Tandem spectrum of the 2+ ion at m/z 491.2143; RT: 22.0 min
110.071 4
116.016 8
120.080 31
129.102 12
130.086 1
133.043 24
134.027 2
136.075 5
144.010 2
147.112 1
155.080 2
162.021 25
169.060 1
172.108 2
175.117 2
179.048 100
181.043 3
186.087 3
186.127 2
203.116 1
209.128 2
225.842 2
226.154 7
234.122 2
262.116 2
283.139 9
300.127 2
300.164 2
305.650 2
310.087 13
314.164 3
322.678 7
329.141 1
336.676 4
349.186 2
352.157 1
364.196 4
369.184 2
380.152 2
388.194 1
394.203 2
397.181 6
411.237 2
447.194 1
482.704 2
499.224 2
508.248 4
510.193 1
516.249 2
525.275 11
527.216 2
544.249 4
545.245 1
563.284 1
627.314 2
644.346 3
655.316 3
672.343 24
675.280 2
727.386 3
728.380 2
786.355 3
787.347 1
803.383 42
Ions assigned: 179.05 [y1] | 803.38 [b7] | 120.08 [immonium F] | 133.04 [immonium C(cam)] | 672.34 [b6] | 310.09 [y2] | 525.28 [b5] | 283.14 [internal PGQ] | 226.15 [b2] | 397.18 [internal PGQN] | 508.25 [b5-NH3] | 544.25 [internal PGQNF] | 336.68 [b6++] | 644.35 [a6] | 186.09 [internal GQ] | 655.32 [b6-NH3] | 786.36 [b7-NH3] | 411.24 [b4] | 209.13 [b2-NH3] | 482.70 [precursor-NH3++] | 155.08 [internal PG] | 394.20 [b4-NH3] | 234.12 [internal NF-CO] | 262.12 [internal NF] | 300.13 [internal GQN] | 447.19 [internal GQNF]
Peptide matches:
- KPGQNFMC(+57.02) - confident
Molecular formula: C41H64N12O12S2
Calculated monoisotopic mass: 980.4208 Da
Cleavages seen: 5 of 7
Source protein: AT-rich interactive domain-containing protein 2 (ARID2, Q68CP9)
Residues: 1627-1634
Taxon: Homo sapiens
Neutral mass: 980.414 Da
Peptide ends: one end was not made by the enzyme
Order not shown by the fragments: K1-P2, G3-Q4

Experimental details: Derived from Homo sapiens. Conditions of this sample: strain: Expi293F; material: purified recombinant PBAF complex bound to acetylated nucleosome; treatment: DSS cross-linking with ADP-BeF3. Digestion protease: trypsin. Instrument: Q Exactive (fragmentation by HCD).